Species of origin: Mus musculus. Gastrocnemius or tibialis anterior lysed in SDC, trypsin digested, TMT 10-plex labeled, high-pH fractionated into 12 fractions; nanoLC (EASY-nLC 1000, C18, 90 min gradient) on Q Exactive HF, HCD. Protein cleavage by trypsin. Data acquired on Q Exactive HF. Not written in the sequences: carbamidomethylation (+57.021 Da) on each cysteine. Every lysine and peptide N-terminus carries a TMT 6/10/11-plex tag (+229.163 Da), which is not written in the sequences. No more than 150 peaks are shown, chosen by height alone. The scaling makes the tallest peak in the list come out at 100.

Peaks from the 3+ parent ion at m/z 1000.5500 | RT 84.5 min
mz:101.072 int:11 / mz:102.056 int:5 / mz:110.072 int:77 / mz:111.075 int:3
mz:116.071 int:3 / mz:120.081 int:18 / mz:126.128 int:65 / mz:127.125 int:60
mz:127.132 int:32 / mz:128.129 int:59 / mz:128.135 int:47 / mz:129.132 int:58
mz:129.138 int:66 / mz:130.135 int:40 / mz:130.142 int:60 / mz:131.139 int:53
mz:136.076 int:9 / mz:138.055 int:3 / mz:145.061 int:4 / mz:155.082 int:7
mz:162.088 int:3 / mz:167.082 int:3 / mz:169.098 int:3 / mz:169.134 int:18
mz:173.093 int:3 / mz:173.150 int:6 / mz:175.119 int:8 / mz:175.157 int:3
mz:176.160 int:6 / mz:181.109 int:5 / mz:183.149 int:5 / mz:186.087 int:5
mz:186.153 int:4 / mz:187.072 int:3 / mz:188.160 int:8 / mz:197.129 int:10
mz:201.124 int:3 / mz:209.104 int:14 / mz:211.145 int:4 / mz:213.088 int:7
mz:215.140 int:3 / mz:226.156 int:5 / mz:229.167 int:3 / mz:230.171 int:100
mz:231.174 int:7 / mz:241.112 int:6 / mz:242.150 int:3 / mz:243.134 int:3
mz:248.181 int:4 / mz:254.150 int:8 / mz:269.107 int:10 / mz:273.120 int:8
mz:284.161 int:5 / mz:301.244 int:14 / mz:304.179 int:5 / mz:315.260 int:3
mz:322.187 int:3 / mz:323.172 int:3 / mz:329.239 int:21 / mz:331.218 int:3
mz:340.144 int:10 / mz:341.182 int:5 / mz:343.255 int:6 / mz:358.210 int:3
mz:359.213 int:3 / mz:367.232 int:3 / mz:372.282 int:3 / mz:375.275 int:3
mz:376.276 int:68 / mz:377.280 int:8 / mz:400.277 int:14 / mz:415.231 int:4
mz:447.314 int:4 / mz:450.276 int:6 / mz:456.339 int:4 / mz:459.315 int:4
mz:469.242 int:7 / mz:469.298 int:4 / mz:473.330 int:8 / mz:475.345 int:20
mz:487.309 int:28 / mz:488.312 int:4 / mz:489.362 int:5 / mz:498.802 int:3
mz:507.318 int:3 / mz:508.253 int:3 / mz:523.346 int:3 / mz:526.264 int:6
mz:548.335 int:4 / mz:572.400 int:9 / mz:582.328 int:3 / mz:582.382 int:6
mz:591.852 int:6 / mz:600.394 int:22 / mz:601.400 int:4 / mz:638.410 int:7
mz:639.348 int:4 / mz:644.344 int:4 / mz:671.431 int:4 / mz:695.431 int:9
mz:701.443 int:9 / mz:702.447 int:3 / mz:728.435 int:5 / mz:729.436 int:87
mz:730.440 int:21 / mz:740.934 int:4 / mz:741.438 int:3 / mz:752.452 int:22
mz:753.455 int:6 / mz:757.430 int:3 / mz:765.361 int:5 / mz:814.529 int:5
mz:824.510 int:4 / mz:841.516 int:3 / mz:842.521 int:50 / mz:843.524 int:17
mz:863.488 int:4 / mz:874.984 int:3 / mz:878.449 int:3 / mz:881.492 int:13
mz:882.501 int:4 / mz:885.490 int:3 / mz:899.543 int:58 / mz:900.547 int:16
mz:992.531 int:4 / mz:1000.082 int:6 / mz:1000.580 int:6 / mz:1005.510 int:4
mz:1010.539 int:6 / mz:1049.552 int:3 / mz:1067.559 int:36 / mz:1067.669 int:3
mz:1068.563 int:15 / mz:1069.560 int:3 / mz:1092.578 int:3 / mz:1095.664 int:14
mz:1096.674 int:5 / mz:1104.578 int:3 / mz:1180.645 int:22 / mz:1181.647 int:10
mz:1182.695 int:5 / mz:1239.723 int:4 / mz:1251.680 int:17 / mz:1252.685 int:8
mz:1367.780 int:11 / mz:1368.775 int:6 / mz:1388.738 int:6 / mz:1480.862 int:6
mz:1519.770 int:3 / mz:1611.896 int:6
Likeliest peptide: VASIEIGPVSGQIMHAIGEEGGYVK
Certainty: firm
Chemical formula: C128[13C]8H221N31[15N]2O40S | Theoretical neutral mass: 2998.6203 Da | Error: +2.6 ppm | Intensity explained: 87% | Cleavages seen: 23 of 24 | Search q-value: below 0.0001 | From protein: Titin (Ttn, A2ASS6) | Protein positions: 33351-33375 | Organism: Mus musculus | Neutral mass: 2998.628 Da
Ions assigned: 101.072 Q immonium, 102.056 E immonium, 110.072 H immonium, 111.075 H immonium 13C, 126.128 tag reporter, 127.125 tag reporter, 127.132 tag reporter, 128.129 tag reporter, 128.135 tag reporter, 129.132 tag reporter, 129.138 tag reporter, 130.135 tag reporter, 130.142 tag reporter, 131.139 tag reporter, 136.076 Y immonium, 145.061 int(SG), 155.082 int(GP), 169.134 int(PV-CO), 181.109 int(HA-CO), 186.087 int(GQ), 187.072 int(GE), 197.129 int(PV), 201.124 int(SI), 209.104 int(HA), 215.140 int(IE-CO), 230.171 tag ion, 231.174 tag ion 13C, 241.112 int(MH-CO), 242.150 int(QI), 243.134 int(IE), 254.150 int(GPV), 269.107 int(MH), 273.120 int(SGQ), 284.161 int(PVS), 301.244 a1, 322.187 int(HAI), 329.239 b1, 340.144 int(MHA), 341.182 int(GPVS), 367.232 int(IGPV), 372.282 a2, 376.276 y1, 377.280 y1 13C, 400.277 b2, 459.315 a3, 469.242 int(PVSGQ), 469.298 b3-H2O, 475.345 y2, 487.309 b3, 488.312 b3 13C, 572.400 a4, 582.328 int(PVSGQI), 582.382 b4-H2O, 600.394 b4, 601.400 b4 13C, 638.410 y3, 695.431 y4, 701.443 a5, 702.447 a5 13C, 729.436 b5, 730.440 b5 13C, 752.452 y5, 753.455 y5 13C, 814.529 a6, 824.510 b6-H2O, 842.521 b6, 843.524 b6 13C, 863.488 y6-H2O, 874.984 b15 2+, 881.492 y6, 882.501 y6 13C, 899.543 b7, 900.547 b7 13C, 992.531 y7-H2O, 1010.539 y7, 1049.552 y8-H2O, 1067.559 y8, 1067.669 a9, 1068.563 y8 13C, 1069.560 y8 13C2, 1095.664 b9, 1096.674 b9 13C, 1180.645 y9, 1181.647 y9 13C, 1182.695 b10, 1239.723 b11, 1251.680 y10, 1252.685 y10 13C, 1367.780 b12, 1368.775 b12 13C, 1388.738 y11, 1480.862 b13, 1519.770 y12, 1611.896 b14